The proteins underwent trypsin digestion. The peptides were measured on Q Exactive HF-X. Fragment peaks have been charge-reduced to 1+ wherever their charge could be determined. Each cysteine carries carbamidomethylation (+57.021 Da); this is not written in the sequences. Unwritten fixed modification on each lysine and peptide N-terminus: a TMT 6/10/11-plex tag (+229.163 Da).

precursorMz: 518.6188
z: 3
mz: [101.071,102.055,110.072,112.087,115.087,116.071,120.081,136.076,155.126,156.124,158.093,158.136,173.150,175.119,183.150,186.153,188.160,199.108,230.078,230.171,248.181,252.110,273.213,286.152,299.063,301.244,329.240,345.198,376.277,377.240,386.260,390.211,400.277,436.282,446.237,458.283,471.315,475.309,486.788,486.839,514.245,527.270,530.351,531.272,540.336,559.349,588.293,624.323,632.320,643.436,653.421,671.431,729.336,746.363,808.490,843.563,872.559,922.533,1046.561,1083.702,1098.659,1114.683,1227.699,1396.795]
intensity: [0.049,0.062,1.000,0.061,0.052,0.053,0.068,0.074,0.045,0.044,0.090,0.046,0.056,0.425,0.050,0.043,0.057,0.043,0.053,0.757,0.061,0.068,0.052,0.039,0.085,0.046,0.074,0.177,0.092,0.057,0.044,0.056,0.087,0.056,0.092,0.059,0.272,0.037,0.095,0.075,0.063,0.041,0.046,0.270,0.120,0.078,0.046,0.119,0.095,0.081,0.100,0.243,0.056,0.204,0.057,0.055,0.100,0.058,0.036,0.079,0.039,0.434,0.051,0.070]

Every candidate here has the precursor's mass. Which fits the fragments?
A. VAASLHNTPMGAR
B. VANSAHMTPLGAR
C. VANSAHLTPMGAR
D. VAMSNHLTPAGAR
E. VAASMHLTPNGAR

A

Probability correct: 0.99
Assignments:
110.072  Imm-H
112.087  Imm-R-NH3
158.093  y1-NH3
175.119  y1
199.108  TP internal
230.171  tag ion
252.110  HN internal
286.152  y3-NH3
301.244  a1
329.240  b1
400.277  b2
471.315  b3
514.245  y5-NH3
531.272  y5
540.336  b4-H2O
632.320  y6
643.436  a5
653.421  b5-H2O
671.431  b5
729.336  y7-NH3
746.363  y7
808.490  b6
922.533  b7